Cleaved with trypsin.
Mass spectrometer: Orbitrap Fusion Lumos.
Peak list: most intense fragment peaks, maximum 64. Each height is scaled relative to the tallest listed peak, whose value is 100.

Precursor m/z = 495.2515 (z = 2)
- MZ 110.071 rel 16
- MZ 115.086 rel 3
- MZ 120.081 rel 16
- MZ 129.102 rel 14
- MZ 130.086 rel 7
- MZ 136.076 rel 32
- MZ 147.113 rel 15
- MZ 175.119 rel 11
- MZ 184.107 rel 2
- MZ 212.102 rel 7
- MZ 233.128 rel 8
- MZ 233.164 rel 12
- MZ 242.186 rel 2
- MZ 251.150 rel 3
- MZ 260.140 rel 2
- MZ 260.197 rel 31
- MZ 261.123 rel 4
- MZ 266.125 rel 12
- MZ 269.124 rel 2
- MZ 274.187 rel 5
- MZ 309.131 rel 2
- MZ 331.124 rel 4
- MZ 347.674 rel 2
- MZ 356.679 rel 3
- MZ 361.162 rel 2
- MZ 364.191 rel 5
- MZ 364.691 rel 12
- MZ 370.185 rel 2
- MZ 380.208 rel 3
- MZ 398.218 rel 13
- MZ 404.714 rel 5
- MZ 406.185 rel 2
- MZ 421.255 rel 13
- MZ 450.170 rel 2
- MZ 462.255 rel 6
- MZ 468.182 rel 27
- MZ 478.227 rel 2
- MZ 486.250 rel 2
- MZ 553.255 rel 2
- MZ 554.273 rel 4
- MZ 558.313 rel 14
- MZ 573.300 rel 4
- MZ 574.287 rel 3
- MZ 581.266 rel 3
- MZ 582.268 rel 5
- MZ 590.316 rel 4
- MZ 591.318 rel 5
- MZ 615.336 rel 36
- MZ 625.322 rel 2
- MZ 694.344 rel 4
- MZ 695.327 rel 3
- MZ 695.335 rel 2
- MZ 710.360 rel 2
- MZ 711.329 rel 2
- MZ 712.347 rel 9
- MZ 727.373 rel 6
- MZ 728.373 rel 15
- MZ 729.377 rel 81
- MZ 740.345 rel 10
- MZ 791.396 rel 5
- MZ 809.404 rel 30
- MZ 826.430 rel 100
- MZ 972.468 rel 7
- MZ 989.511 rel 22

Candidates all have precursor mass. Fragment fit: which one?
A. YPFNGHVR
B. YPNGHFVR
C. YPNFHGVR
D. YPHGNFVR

B, sequence YPNGHFVR. Matched b and y ions: 5 for A, 8 for B, 6 for C and 6 for D.

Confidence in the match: 0.99
Peak identities: immonium H = 110.07, immonium F = 120.08, immonium Y = 136.08, y(1) = 175.12, internal-PN-28 = 184.11, internal-PN = 212.10, a(2) = 233.13, b(2) = 261.12, internal-PNG = 269.12, y(2) = 274.19, internal-NGH = 309.13, y(6)-17^2+ = 356.68, internal-PNGH = 406.19, y(3) = 421.26, precursor-18^2+ = 486.25, y(4) = 558.31, y(5) = 615.34, y(6)-17 = 712.35, y(6) = 729.38, y(7)-17 = 809.40, y(7) = 826.43